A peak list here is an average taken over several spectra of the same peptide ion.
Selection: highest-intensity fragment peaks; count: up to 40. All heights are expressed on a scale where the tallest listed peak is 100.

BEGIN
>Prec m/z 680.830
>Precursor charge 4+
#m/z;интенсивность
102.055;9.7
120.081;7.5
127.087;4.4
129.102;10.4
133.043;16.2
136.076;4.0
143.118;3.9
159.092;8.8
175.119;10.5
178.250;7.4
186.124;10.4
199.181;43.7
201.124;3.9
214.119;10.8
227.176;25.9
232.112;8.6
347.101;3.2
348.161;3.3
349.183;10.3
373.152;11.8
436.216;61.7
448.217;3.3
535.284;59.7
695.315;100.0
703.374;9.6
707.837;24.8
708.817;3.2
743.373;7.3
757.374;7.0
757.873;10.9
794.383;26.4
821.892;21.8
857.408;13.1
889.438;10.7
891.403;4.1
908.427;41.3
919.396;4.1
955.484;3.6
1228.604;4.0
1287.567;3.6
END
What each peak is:
- y1 +R, 175.119
- y3 +SS, 349.183
- y4 +S, 436.216
- y5 +V, 535.284
- y6 +C(+57.02), 695.315
- y6++, 348.161
- y7 +V, 794.383
- y8 +N, 908.427
- b2 +LL, 227.176
- b8, 955.484
- b10 +LC(+57.02), 1228.604
- b12++ +EG, 707.837
- b13++ +V, 757.374
- b14++ +E, 821.892
- b15++ +A, 857.408
- y8-NH3, 891.403
- a2, 199.181
- internal VN-CO, 186.124
- internal VN, 214.119
- internal C(+57.02)EG, 347.101
- immonium E, 102.055
- immonium C(cam), 133.043
- b13++ isotope, 757.873
Top hit: LLEGEEQRLC(+57.02)EGVEAVNVC(+57.02)VSSSR
Confidence in the match: near certain, 99%
Other candidates: nothing close
Molecular formula: C110H186N34O42S2
Calculated mass: 2719.2905 Da
Explained intensity: 82%
Protein match: Keratin, type II cuticular Hb3 (KRT83, P78385)
Residues: 414-437
Organism: Homo sapiens
Order not fixed by the main ion series: E3-R8, L9-C10, E11-G12

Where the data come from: Organism of origin: Homo sapiens. How were the ions fragmented? By HCD.